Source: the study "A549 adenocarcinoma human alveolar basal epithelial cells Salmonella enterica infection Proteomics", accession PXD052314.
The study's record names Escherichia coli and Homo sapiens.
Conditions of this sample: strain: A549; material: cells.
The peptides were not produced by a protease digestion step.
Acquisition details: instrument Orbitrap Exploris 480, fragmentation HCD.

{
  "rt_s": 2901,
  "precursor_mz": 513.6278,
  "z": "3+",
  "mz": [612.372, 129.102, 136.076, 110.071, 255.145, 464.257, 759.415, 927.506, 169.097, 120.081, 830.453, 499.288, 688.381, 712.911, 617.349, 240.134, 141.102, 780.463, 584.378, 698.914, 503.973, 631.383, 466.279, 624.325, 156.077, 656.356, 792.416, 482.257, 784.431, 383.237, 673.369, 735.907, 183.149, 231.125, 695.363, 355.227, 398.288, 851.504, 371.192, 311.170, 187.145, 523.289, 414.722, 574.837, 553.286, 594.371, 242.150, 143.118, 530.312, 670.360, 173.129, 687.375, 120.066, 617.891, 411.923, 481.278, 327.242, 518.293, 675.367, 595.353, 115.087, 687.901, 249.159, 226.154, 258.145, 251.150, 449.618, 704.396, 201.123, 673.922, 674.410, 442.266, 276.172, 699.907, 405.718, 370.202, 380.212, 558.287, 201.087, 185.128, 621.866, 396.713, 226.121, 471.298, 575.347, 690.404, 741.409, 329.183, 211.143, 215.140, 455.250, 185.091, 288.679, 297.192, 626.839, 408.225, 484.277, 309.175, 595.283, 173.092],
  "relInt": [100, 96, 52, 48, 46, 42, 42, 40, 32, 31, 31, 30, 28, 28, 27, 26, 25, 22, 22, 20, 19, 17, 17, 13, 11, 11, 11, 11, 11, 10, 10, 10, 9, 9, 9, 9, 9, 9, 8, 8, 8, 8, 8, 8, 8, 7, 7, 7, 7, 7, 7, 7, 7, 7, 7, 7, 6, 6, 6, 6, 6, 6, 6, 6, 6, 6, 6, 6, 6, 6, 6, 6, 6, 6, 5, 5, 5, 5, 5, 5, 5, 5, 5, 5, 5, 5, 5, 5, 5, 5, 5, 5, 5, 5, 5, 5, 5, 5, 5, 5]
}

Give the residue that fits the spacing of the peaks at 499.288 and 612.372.
The observed gap, 113.084, agrees with the residue mass of leucine or isoleucine (L/I), 113.084.

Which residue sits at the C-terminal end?
Valine (V).

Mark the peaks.
H immonium = 110.071; F immonium = 120.081; int. PA-CO = 141.102; int. PA = 169.097; int. EA-CO = 173.092; int. IP-CO = 183.149; int. AL = 185.128; int. EA = 201.087; int. IP = 211.143; b2-H2O = 240.134; int. ALG = 242.150; y2 = 255.145; b2 = 258.145; int. FK = 276.172; y5(2+) = 309.175; b3-H2O = 311.170; b3 = 329.183; int. EALG = 371.192; y7(2+) = 380.212; y3 = 383.237; b4 = 442.266; y9-H2O(2+) = 455.250; y9(2+) = 464.257; b5-H2O = 481.278; b5-NH3 = 482.257; b5 = 499.288; y4 = 530.312; a6 = 584.378; b6 = 612.372; y6 = 688.381; y7-H2O = 741.409; y7 = 759.415; b8 = 780.463; y8 = 830.453; b9 = 851.504; y9 = 927.506

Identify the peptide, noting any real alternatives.
1) KEALGIPAAASFKHV, probability 99%

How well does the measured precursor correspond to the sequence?
Error -0.1 ppm vs. calculated m/z 513.6278.

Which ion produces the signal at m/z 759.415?
m/z 759.415, ion y7, the last 7 residues (AASFKHV), charge 1+.

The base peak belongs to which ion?
It is b6 at m/z 612.372: the first 6 residues (KEALGI), charge 1+.

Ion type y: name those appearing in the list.
y2, y3, y4, y5, y6, y7, y8 and y9.